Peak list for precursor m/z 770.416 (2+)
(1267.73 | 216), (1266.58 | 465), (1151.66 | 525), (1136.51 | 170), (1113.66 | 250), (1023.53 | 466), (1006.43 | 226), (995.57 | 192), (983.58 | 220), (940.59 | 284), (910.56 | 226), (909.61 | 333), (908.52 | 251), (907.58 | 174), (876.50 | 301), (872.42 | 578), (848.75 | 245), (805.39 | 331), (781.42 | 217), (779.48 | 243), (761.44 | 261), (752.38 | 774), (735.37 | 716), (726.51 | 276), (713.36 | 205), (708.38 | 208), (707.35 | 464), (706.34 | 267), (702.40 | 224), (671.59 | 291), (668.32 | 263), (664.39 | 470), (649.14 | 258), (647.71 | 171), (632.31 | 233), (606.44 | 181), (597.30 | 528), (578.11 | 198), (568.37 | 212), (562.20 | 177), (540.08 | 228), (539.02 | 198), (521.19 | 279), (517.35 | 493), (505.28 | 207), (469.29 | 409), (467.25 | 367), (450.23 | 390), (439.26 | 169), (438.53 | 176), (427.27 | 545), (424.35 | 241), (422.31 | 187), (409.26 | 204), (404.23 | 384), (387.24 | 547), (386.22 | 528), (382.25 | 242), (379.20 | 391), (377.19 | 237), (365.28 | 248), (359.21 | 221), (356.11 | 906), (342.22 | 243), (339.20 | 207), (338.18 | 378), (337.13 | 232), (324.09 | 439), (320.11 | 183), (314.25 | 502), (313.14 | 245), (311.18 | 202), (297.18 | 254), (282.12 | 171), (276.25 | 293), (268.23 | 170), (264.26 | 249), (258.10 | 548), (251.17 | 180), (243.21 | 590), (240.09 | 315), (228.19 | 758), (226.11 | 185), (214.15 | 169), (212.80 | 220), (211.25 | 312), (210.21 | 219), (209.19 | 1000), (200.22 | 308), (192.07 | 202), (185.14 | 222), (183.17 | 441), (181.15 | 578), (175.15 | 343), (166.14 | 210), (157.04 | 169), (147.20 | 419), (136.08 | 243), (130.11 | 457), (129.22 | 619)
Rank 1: INQALQHAFIQEK (confident)
Modifications: none; Theoretical neutral mass: 1538.8205 Da; Intensity explained: 29%; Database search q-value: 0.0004; Protein match: Serine/threonine-protein kinase PRP4 homolog (PRP4K, Q13523); Position in protein: 994-1006; Organism: Homo sapiens; Neutral mass: 1538.817 Da; Residues whose order the peaks leave open: I1-N2, L5-Q6
Marked peaks: 129.22 y1-18 | 147.20 y1 | 200.22 a2 | 228.19 b2 | 276.25 y2 | 338.18 b3-18 | 356.11 b3 | 404.23 y3 | 409.26 b4-18 | 427.27 b4 | 517.35 y4 | 664.39 y5 | 668.32 b6 | 735.37 y6 | 761.44 prec-18^2 | 805.39 b7 | 872.42 y7 | 876.50 b8 | 995.57 a9 | 1023.53 b9 | 1113.66 y9 | 1136.51 b10

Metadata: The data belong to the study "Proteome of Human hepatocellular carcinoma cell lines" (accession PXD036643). Species of origin: Homo sapiens. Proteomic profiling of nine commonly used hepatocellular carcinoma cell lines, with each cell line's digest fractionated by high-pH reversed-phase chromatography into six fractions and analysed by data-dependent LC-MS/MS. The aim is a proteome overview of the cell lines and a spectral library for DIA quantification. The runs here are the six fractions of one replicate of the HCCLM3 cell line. Conditions of this sample: run type: fraction series; strain: HCCLM3; material: cultured cells; health: hepatocellular carcinoma; medium: DMEM with 10% fetal bovine serum; extract: whole-cell lysate tryptic peptides, high-pH reversed-phase fractionated; fraction: 5. Digested with trypsin. Acquisition: HCD on Q Exactive HF. Fragments were measured at unit resolution, so match them within 0.5 m/z.